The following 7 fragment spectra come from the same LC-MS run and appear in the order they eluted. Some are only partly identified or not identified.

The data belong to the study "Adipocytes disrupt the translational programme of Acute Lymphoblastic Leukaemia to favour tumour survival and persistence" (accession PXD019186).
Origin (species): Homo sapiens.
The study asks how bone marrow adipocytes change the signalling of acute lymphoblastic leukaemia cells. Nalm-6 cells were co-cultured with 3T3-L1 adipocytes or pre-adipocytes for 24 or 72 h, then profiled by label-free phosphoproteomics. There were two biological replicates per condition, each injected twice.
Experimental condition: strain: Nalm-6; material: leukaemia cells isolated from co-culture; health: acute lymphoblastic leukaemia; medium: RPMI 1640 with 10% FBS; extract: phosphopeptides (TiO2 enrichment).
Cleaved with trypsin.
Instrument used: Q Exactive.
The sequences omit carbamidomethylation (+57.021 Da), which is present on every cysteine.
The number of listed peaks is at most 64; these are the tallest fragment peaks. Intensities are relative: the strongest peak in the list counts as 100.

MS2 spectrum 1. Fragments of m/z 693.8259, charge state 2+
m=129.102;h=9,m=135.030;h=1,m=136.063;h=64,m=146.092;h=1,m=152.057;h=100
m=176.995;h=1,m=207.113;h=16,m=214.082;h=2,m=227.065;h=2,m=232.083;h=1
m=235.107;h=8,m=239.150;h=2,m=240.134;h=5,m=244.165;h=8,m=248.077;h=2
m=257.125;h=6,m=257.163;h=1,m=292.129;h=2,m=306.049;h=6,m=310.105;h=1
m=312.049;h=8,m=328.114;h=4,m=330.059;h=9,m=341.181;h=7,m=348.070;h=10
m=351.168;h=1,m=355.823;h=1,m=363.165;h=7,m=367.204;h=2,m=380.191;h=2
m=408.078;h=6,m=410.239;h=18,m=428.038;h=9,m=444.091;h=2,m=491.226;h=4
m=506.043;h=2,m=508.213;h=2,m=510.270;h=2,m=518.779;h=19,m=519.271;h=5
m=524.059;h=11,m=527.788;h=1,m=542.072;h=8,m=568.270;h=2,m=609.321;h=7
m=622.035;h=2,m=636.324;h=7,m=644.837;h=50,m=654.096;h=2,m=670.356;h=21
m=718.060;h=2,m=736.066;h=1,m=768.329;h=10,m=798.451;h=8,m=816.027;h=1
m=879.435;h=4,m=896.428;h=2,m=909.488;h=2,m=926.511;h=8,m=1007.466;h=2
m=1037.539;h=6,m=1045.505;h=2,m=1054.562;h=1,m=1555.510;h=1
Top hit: AYQQKPYPS[Phospho]PK, near certain
From protein: Homeobox protein cut-like 1 (CUX1, P39880); Protein's organism: Homo sapiens
Fragment ions: 244.17 [y2] | 508.21 [y4] | 768.33 [y6] | 896.43 [y7] | 235.11 [b2] | 363.17 [b3] | 491.23 [b4] | 879.44 [b7] | 129.10 [y1-18] | 410.24 [y4-98] | 670.36 [y6-98] | 798.45 [y7-98] | 926.51 [y8-98] | 1007.47 [y8-17] | 1054.56 [y9-98] | 527.79 [y9-98^2] | 609.32 [y10-98^2] | 1045.51 [b9-98] | 207.11 [a2] | 644.84 [precursor-98^2]

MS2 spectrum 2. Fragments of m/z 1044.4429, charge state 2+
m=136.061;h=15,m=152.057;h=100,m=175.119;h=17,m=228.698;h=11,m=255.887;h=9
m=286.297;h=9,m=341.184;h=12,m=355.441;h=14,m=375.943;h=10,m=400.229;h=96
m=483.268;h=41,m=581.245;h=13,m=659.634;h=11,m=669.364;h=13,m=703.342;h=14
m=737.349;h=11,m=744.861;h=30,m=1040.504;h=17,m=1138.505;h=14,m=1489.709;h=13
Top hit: QGSITS[Phospho]PQANEQSVT[Phospho]PQR, toss-up or QGSIT[Phospho]SPQANEQSVT[Phospho]PQR, long shot or QGS[Phospho]ITSPQANEQSVT[Phospho]PQR, long shot
From protein: Serine/arginine repetitive matrix protein 2 (SRRM2, Q9UQ35); Protein's organism: Homo sapiens
Fragment ions (best match): 175.12 [y1] | 400.23 [y3] | 581.25 [y4] | 1138.51 [y9] | 483.27 [y4-98] | 669.36 [y6-98] | 1040.50 [y9-98]

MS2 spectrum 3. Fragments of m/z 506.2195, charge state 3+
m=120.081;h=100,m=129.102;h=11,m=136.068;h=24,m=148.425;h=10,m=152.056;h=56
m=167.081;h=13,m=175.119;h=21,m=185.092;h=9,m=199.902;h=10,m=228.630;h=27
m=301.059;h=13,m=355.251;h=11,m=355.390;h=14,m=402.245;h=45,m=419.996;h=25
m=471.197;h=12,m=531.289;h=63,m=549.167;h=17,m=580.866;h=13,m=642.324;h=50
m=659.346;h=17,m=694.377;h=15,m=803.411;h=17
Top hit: S[Phospho]PSGSAFGSQENLR, toss-up or SPS[Phospho]GSAFGSQENLR, long shot or SPSGS[Phospho]AFGSQENLR, long shot
From protein: Dedicator of cytokinesis protein 7 (DOCK7, Q96N67); Protein's organism: Homo sapiens
Fragment ions (best match): 175.12 [y1] | 402.25 [y3] | 531.29 [y4] | 659.35 [y5] | 642.32 [y5-17] | 167.08 [b2-98] | 549.17 [b6-18] | 185.09 [PS internal] | 120.08 [F immonium]

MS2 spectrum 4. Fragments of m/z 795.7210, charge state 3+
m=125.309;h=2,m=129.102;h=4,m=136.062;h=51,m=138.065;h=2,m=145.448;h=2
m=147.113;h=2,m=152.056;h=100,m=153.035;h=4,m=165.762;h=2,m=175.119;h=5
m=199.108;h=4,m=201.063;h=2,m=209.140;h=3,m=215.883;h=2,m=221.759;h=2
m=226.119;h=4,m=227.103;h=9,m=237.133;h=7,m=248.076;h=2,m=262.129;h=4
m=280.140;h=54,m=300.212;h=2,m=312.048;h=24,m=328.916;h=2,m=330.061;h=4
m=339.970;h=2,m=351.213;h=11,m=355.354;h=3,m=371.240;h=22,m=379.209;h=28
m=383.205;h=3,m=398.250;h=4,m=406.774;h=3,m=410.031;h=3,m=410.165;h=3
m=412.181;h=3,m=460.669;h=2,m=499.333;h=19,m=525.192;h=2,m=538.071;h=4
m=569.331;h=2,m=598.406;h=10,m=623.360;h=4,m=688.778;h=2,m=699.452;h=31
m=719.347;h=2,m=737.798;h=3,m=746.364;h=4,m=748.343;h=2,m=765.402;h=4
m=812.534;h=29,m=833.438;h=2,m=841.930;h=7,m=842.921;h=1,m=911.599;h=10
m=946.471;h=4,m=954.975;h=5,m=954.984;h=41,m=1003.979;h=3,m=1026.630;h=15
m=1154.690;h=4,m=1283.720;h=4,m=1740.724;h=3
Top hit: AAHVPENS[Phospho]DTEQDVLTVKPVR, very likely or AAHVPENSDT[Phospho]EQDVLTVKPVR, long shot
From protein: Zinc finger protein 106 (ZNF106, Q9H2Y7); Protein's organism: Homo sapiens
Fragment ions (best match): 175.12 [y1] | 371.24 [y3] | 499.33 [y4] | 598.41 [y5] | 699.45 [y6] | 812.53 [y7] | 406.77 [y7^2] | 911.60 [y8] | 1026.63 [y9] | 1154.69 [y10] | 1283.72 [y11] | 1003.98 [y17^2] | 280.14 [b3] | 379.21 [b4] | 719.35 [b7] | 569.33 [y10-17^2] | 954.98 [y17-98^2] | 262.13 [b3-18] | 351.21 [a4] | 199.11 [PE-28 internal] | 209.14 [HV-28 internal] | 227.10 [PE internal] | 237.13 [HV internal]

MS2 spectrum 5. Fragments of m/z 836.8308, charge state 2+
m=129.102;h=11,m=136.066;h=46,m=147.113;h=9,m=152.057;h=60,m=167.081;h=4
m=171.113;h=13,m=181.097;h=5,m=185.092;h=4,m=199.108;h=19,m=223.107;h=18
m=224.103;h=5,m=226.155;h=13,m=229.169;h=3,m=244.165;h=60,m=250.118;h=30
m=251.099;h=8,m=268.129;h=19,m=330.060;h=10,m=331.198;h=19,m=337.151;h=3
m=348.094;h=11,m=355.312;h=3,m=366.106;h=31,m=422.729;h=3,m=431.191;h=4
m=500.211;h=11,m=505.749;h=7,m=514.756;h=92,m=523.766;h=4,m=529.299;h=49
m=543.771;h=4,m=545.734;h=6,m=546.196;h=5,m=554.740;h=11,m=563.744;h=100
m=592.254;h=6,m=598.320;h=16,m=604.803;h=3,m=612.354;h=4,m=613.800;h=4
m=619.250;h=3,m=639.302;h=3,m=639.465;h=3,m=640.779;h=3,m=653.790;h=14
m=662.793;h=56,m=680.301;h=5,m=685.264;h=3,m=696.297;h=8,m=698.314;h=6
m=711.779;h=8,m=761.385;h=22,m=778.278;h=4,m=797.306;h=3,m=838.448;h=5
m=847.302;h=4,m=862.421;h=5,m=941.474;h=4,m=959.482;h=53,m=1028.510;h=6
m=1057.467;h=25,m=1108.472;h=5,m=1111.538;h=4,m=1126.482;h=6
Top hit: YSPTS[Phospho]PTYS[Phospho]PTSPK, very likely
From protein: DNA-directed RNA polymerase II subunit RPB1 (POLR2A, P24928); Protein's organism: Homo sapiens
Fragment ions: 147.11 [y1] | 244.17 [y2] | 331.20 [y3] | 529.30 [y5] | 696.30 [y6] | 1057.47 [y9] | 711.78 [y12^2] | 129.10 [y1-18] | 226.16 [y2-18] | 598.32 [y6-98] | 761.39 [y7-98] | 959.48 [y9-98] | 1126.48 [y10-98] | 563.74 [y10-98^2] | 662.79 [y12-98^2] | 431.19 [b4-18] | 223.11 [a2] | 167.08 [SP-18 internal] | 171.11 [PT-28 internal] | 181.10 [PT-18 internal] | 185.09 [SP internal] | 199.11 [PT internal] | 348.09 [PTS[Phospho]-18 internal] | 366.11 [PTS[Phospho] internal]

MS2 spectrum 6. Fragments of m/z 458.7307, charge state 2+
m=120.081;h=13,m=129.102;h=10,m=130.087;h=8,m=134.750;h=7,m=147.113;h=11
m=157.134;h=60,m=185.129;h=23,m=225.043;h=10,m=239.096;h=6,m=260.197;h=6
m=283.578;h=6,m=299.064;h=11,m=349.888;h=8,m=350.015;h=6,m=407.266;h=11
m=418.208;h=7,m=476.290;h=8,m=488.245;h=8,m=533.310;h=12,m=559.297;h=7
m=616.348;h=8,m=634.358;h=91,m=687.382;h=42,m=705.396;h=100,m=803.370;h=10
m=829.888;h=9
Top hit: IATGS[Phospho]FLK, near certain
From protein: Bifunctional phosphoribosylaminoimidazole carboxylase/phosphoribosylaminoimidazole succinocarboxamide synthetase (PAICS, P22234); Protein's organism: Homo sapiens
Fragment ions: 147.11 [y1] | 260.20 [y2] | 407.27 [y3] | 803.37 [y7] | 185.13 [b2] | 129.10 [y1-18] | 130.09 [y1-17] | 476.29 [y4-98] | 533.31 [y5-98] | 634.36 [y6-98] | 705.40 [y7-98] | 157.13 [a2] | 120.08 [F immonium]

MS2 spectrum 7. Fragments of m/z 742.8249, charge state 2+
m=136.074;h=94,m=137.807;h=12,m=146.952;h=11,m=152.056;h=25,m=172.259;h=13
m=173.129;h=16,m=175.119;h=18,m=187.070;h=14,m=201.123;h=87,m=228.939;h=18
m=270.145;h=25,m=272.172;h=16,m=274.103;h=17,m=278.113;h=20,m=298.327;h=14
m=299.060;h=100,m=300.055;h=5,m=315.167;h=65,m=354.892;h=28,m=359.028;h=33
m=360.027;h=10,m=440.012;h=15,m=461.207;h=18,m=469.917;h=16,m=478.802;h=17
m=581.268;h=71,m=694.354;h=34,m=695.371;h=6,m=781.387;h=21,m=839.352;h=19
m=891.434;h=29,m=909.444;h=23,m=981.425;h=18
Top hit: DASLHGLSQYNS[Phospho]L, very likely
From protein: Isoform 4 of Microtubule cross-linking factor 1 (MTCL1, Q9Y4B5-4); Protein's organism: Homo sapiens
Fragment ions: 187.07 [b2] | 274.10 [b3] | 581.27 [b6] | 694.35 [b7] | 781.39 [b8] | 909.44 [b9] | 201.12 [y2-98] | 315.17 [y3-98] | 891.43 [b9-18] | 278.11 [YN internal] | 136.07 [Y immonium]